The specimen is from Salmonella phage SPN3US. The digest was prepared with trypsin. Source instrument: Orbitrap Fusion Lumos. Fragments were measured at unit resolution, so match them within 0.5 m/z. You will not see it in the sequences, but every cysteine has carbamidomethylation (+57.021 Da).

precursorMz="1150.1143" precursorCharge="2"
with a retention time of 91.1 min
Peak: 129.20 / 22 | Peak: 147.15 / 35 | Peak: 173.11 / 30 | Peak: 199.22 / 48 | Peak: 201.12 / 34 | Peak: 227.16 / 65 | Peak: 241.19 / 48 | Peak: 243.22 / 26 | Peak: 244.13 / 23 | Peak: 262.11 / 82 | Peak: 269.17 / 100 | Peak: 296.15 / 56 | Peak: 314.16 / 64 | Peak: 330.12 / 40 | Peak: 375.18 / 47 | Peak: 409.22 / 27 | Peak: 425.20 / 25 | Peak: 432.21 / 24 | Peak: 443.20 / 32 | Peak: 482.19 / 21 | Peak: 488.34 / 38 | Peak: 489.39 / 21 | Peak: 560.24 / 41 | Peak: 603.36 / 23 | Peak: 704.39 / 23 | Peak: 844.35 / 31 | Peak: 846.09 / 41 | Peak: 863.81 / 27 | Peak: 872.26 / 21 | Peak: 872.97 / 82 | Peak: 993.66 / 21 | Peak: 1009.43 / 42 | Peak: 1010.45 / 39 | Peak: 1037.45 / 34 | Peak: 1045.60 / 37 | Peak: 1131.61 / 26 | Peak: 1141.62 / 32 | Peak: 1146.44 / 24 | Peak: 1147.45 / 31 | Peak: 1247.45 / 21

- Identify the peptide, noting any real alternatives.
  LLSLEGPTGALTHGTFTDLLDK [almost certain]

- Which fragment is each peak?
  * 129.20 = y1-H2O
* 147.15 = y1
* 199.22 = a2
* 227.16 = b2
* 262.11 = y2
* 296.15 = b3-H2O
* 314.16 = b3
* 375.18 = y3
* 409.22 = b4-H2O
* 488.34 = y4
* 603.36 = y5
* 704.39 = y6
* 872.26 = y17(2+)
* 993.66 = y19(2+)
* 1009.43 = y9
* 1146.44 = y10
* 1247.45 = y11

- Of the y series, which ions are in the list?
  y1, y2, y3, y4, y5, y6, y9, y10, y11, y17 and y19.

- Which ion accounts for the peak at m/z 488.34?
  For m/z 488.34, the assignment is y4: the last 4 residues (LLDK), charge 1+.

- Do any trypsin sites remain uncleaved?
  No missed cleavages.